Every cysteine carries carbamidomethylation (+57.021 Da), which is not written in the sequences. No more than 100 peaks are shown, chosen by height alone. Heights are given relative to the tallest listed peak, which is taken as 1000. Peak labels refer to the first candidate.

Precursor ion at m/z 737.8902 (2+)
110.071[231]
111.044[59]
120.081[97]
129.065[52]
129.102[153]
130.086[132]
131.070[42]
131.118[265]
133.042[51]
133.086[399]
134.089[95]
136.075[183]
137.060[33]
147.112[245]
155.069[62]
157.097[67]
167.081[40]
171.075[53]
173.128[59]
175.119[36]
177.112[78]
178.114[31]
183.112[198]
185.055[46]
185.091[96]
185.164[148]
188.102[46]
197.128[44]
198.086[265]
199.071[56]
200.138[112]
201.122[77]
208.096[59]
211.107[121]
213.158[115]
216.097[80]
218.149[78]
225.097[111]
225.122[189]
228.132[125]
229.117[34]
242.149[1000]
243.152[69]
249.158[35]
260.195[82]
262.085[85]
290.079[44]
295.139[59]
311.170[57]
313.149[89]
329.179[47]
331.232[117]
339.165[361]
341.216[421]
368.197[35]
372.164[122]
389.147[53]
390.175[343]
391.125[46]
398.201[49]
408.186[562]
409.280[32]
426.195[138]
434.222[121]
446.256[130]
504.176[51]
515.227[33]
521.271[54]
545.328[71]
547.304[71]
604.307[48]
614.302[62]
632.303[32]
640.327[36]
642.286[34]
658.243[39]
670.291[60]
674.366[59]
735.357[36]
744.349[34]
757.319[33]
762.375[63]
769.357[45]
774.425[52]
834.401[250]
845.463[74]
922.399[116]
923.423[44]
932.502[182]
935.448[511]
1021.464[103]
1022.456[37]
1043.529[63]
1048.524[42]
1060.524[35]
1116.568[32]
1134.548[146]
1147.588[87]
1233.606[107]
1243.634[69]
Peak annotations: y3 +HSF at 390.175, y5 +TL at 604.307, y7 +SA at 762.375, y8 +C at 922.399, y9 +V at 1021.464, y10 +I at 1134.548, y11 +V at 1233.606, b2 +LQ at 242.149, b3 +V at 341.216, y3-H2O at 372.164, b2-NH3 at 225.122, immonium H at 110.071, immonium F at 120.081, immonium C(cam) at 133.042, b2 isotope at 243.152
Peptide: LQVIVCSATLHSF
Assignment confidence: very high, 99%
Elemental formula: C66H107N17O19S
Theoretical neutral mass: 1473.7650 Da
Protein match: ATP-dependent RNA helicase DDX1 (Ddx1, Q641Y8)
Location: 401-413
Protein's organism: Rattus norvegicus
Measured neutral mass: 1473.766 Da
Stretches of unproven order: L1-Q2, S7-A8, T9-L10, H11-F13

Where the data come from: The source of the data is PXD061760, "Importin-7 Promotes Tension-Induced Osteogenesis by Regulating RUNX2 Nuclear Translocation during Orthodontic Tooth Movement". Derived from Rattus norvegicus. Sample details: material: bone marrow mesenchymal stem cells (lysate); pull-down: anti-IPO7 antibody; extract: immunoprecipitate. Digestion: trypsin. The data come from Q Exactive. Fragment peaks have been charge-reduced to 1+ wherever their charge could be determined.